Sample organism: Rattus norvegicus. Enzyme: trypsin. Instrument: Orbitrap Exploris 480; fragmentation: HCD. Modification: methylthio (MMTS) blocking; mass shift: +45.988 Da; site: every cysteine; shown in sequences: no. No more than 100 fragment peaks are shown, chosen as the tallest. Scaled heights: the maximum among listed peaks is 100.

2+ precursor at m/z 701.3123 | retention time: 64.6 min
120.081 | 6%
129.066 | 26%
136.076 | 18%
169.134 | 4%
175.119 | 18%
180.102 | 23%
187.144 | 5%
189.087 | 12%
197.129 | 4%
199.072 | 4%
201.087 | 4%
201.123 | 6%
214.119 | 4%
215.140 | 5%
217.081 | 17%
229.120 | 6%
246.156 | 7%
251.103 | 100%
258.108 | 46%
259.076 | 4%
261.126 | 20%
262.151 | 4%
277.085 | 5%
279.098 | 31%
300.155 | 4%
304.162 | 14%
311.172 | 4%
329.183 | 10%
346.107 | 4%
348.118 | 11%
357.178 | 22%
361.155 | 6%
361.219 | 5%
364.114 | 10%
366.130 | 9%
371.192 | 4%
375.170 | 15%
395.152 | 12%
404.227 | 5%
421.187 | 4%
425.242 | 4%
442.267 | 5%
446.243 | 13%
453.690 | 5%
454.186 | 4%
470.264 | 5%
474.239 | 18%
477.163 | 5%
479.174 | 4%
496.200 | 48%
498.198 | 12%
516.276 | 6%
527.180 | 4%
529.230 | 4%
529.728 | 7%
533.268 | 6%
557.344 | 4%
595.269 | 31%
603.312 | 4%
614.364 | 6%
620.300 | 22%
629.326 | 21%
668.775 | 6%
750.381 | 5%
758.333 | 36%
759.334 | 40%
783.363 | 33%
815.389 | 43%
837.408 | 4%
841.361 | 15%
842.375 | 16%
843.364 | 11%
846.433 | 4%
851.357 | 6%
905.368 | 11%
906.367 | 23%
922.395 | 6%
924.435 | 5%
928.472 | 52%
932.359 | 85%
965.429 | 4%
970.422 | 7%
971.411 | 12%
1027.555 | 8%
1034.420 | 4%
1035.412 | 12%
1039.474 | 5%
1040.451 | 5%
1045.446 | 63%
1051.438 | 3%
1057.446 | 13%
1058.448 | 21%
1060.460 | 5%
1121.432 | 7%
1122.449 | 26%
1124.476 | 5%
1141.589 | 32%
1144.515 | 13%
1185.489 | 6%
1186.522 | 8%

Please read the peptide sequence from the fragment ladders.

The precursor at m/z 701.3123, charge 2+, has a neutral mass of 1400.610 Da.

y ladder (C-terminus first), start = water + proton (19.018):
y1 175.119: +156.101 = R
y2 262.151: +87.032 = S
y4 404.227: +142.076 = possibly A + A
y5 533.268: +129.041 = E
y6 620.300: +87.032 = S
y7 783.363: +163.063 = Y
y8 932.359: +148.996 = C(+45.99)
y9 1045.446: +113.087 = L/I
y10 1144.515: +99.069 = V
Last y ion to whole peptide (MH+): 257.10 = a gap that could be A + W, or E + Q

b ions read from the N-terminal end; the starting point is a proton (1.007):
b ion 129.066: +128.059 = a gap that could be Q, or A + G
b ion 258.108: +129.042 = E
b ion 357.178: +99.070 = V
b ion 470.264: +113.086 = L/I

Reading, N- to C-terminus: (128.059 Da)EVLCYSE(142.076 Da)SR (unresolved stretches are given as masses). Mass does not tell L from I, so L stands for either.

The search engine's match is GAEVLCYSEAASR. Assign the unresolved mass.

Gap 128.059 -> GA (128.059)
Gap 142.076 -> AA (142.074)
Peptide mass: 1400.606 Da (calculated).

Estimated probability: 99%
Fragment matches:
- 932.359: y8+
- 1045.446: y9+
- 258.108: b3+
- 783.363: y7+
- 129.066: b2+
- 357.178: b4+
- 620.300: y6+
- 136.076: imm. Y
- 175.119: y1+
- 1144.515: y10+
- 329.183: a4+
- 533.268: y5+
- 442.267: a5+
- 404.227: y4+
- 470.264: b5+
- 262.151: y2+
- 300.155: internal AEV
Another precursor seems to contribute: DYSEM[Oxidation]YVTCAR/2 at m/z 700.27, with y2+ 246.156, b2+ 279.098, b3+ 366.130, y3+ 395.152, y4+ 496.200, y5+ 595.269, y6+ 758.333, y7+ 905.368